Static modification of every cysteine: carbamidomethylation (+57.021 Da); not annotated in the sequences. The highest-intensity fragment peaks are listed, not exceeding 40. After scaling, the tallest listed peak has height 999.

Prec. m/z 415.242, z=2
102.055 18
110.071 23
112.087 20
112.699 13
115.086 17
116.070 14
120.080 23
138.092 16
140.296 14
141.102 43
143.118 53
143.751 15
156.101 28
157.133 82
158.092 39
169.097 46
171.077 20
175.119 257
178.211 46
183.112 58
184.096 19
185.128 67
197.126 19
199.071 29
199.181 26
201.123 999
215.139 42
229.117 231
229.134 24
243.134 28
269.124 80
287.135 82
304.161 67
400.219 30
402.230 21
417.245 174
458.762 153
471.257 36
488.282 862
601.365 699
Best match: DLIAIER
Confidence: 0.75
Lower-ranked matches: DILALER 0.20
The I/L forms fit the peaks equally well.
Neutral mass: 828.469 Da
Interpreted peaks for the first candidate:
- a2, 201.12
- y4, 488.28
- y5, 601.37
- y1, 175.12
- b2, 229.12
- y3, 417.25
- internal IA-CO, 157.13
- y2-NH3, 287.14
- y2, 304.16
- internal IA, 185.13
- internal IE-CO, 215.14
- y1-NH3, 158.09
- y4-NH3, 471.26
- y3-NH3, 400.22
- internal IE, 243.13
- imm R-NH3, 112.09
- imm E, 102.06

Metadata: Digestion enzyme: trypsin. What were the spectra measured on? Orbitrap Fusion Lumos.